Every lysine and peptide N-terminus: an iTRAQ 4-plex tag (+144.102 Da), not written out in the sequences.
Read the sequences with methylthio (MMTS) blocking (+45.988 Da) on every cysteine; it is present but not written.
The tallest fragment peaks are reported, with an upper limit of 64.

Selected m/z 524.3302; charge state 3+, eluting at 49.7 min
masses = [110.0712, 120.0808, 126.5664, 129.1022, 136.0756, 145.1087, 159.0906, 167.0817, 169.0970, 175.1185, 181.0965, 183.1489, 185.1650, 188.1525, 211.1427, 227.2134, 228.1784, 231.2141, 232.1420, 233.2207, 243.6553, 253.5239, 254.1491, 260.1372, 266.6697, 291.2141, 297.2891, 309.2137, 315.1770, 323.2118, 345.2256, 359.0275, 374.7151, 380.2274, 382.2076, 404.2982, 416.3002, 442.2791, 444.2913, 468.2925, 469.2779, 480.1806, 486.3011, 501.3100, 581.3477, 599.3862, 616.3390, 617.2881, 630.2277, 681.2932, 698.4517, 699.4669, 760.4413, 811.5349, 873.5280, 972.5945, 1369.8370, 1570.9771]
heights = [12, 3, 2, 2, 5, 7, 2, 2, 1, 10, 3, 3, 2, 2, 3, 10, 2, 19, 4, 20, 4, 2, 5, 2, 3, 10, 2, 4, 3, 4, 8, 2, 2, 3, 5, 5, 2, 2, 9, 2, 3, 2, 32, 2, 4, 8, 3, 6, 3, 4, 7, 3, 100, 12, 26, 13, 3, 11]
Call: DKLDIVIPTIR
How sure: 99%
Formula: C66[13C]6H127N17[15N]2O19
Intensity explained: 59%
Bonds covered: 8 of 10
Measured neutral mass: 1569.969 Da
Interpreted peaks: cleaved tag 145.1087 | y1 175.1185 | internal-IP-CO 183.1489 | internal-IP 211.1427 | a1 232.1420 | y4++ 243.6553 | b1 260.1372 | b2++ 266.6697 | b3++ 323.2118 | y4-H2O 468.2925 | y4-NH3 469.2779 | y4 486.3011 | y5 599.3862 | y6 698.4517 | b4 760.4413 | y7 811.5349 | b5 873.5280 | b6 972.5945 | precursor 1570.9771

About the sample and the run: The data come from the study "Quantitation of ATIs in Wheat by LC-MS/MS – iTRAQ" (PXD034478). Species in the dataset: Triticum aestivum and Triticum turgidum subsp. durum. The sample: material: wholemeal flour (grain); extract: total extractable protein (50% 1-propanol, Tris-HCl, DTT), tryptic peptides; itraq mix: control cultivar (114, 116) and ATI-silenced line (115, 117). Cleaved with trypsin. The instrument in this experiment was Q Exactive HF.